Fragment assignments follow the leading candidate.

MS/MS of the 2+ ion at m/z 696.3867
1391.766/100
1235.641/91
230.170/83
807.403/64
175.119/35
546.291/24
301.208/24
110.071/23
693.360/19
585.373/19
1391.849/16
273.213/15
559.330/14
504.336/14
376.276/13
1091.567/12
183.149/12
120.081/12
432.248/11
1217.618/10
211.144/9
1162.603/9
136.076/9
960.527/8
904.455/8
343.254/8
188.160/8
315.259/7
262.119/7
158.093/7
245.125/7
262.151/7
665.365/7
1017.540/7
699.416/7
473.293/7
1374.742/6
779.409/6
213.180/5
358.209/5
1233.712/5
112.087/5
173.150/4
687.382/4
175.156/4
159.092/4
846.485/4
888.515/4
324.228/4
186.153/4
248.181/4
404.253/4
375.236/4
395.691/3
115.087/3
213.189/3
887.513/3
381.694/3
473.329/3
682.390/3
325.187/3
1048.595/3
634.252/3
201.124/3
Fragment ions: 175.119 [y1] | 262.151 [y2] | 375.236 [y3] | 585.373 [y5] | 699.416 [y6] | 846.485 [y7] | 960.527 [y8] | 1091.567 [y9] | 301.208 [b1] | 432.248 [b2] | 546.291 [b3] | 693.360 [b4] | 807.403 [b5] | 904.455 [b6] | 1017.540 [b7] | 158.093 [y1-NH3] | 245.125 [y2-NH3] | 358.209 [y3-NH3] | 682.390 [y6-NH3] | 273.213 [a1] | 404.253 [a2] | 665.365 [a4] | 779.409 [a5] | 687.382 [precursor-H2O++] | 1391.766 [precursor] | 324.228 [internal PII] | 325.187 [internal NPI] | 112.087 [immonium R-NH3] | 120.081 [immonium F] | 230.170 [intact tag]
Candidates, best first: {"(+229.16)-AMNFNPIISR": 0.99}
PTMs: a TMT 6/10/11-plex tag on the N-terminus; Molecular formula: C59[13C]4H103N16[15N]O16S; Calculated mass: 1390.7594 Da; Explained intensity: 61%; Backbone bonds with an ion: 9 of 9; From protein: NAD(P)H dehydrogenase [quinone] 1 (NQO1, P15559); Specificity: one end was not made by the enzyme

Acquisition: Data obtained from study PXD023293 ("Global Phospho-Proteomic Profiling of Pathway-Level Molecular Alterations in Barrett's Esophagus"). Species: Homo sapiens. Sample conditions: material: esophageal biopsy; multiplexed: Barrett's esophagus, paired adjacent normal and non-Barrett's control biopsies. Enzyme used for proteolysis: trypsin. Recorded on Q Exactive HF-X. Multiply charged fragments may be listed at their singly charged m/z, since the data were charge-deconvoluted.